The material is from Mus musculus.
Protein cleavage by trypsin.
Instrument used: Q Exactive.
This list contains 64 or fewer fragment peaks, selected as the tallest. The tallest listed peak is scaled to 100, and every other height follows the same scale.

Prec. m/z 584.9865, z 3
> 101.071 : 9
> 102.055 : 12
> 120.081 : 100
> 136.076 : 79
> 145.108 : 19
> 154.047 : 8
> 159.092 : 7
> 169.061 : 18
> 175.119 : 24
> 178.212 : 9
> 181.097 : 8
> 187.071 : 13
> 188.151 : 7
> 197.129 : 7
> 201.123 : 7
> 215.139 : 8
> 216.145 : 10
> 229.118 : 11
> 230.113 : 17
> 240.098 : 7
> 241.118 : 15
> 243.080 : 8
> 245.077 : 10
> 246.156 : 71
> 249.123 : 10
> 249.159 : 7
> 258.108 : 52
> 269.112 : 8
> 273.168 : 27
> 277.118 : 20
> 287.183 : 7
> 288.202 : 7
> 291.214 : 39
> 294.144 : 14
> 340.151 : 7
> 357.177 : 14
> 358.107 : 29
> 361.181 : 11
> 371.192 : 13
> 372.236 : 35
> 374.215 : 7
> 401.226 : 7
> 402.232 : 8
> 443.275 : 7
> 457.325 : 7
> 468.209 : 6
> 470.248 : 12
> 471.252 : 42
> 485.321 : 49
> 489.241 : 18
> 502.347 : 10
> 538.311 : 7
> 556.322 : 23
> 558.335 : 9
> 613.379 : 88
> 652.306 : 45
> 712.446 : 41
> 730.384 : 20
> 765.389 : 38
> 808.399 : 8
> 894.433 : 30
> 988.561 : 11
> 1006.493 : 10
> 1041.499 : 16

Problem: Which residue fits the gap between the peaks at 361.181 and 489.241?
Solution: Between the peaks lies a gap of 128.060, matching glutamine (Q), for which the residue mass is 128.059.

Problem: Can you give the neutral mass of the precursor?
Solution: It is 1751.938 Da, since (m/z − 1.00728) × 3 gives that value.

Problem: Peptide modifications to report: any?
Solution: Yes, the peptide has an iTRAQ 4-plex tag on the N-terminus and deamidation on N11.

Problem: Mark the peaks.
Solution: {"y1": 175.119, "y2": 246.156, "y3": 361.181, "y3++": 181.097, "y4": 489.241, "y5": 652.306, "y6": 765.389, "y7": 894.433, "y8": 1041.499, "b1": 273.168, "b2": 372.236, "b3": 485.321, "b4": 613.379, "b5": 712.446, "b7": 988.561, "a3": 457.325, "int. N(+0.98)A": 187.071, "int. FE-CO": 249.123, "int. FE": 277.118, "imm. Q": 101.071, "imm. E": 102.055, "imm. F": 120.081, "imm. Y": 136.076, "whole tag": 145.108}

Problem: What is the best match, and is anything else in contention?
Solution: (+144.10)-QVLQVFELYQN(+0.98)AR
Posterior probability: 98%

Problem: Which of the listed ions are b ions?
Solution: b1, b2, b3, b4, b5 and b7.